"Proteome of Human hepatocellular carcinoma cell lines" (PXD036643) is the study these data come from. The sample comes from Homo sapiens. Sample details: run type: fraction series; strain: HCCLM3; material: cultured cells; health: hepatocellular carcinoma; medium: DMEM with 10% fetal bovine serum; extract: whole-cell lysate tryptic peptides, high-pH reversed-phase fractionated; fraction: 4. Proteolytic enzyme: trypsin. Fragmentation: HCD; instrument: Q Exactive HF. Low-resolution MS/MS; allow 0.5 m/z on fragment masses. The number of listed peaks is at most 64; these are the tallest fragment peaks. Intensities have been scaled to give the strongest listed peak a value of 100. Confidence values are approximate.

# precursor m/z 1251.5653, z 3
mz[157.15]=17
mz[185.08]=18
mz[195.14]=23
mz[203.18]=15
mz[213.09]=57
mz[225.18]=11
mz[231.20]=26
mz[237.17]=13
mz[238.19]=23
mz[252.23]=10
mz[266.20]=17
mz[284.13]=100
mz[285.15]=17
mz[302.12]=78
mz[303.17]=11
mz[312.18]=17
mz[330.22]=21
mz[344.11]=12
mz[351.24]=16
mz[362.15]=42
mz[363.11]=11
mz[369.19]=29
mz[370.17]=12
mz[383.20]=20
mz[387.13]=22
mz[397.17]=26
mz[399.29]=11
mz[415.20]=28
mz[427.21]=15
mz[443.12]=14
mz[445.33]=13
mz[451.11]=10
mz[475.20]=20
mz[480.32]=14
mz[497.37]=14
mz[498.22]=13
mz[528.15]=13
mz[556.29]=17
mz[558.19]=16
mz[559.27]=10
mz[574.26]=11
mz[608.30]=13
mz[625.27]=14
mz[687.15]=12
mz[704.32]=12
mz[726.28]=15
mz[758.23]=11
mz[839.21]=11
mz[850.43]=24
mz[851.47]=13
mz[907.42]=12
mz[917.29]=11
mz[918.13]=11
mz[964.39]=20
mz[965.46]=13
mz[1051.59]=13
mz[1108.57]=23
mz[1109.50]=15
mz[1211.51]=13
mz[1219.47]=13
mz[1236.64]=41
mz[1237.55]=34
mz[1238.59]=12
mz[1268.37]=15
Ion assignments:
383.20,y3
497.37,y4
625.27,y5
850.43,y8
907.42,y9
964.39,y10
1051.59,y11
1108.57,y12
1236.64,y14
917.29,y21++
1211.51,y28++
1268.37,y29++
231.20,b2
302.12,b3
415.20,b4
608.30,y5-NH3
213.09,b2-H2O
284.13,b3-H2O
397.17,b4-H2O
203.18,a2
851.47,y8 M+1
965.46,y10 M+1
1109.50,y12 M+1
1237.55,y14 M+1
Rank 1: ETAIMDDLTEVLC(+57.02)SGAGGVHSGGSGDGAGSGGPGAQNHVK
Est. probability: 90%
Mods: carbamidomethylation on C13
Formula: C151H242N48O60S2
Precursor error: -1.6 ppm
Bonds covered: 15 of 39
From protein: MOB kinase activator 2 (MOB2, Q70IA6)
Residues: 196-235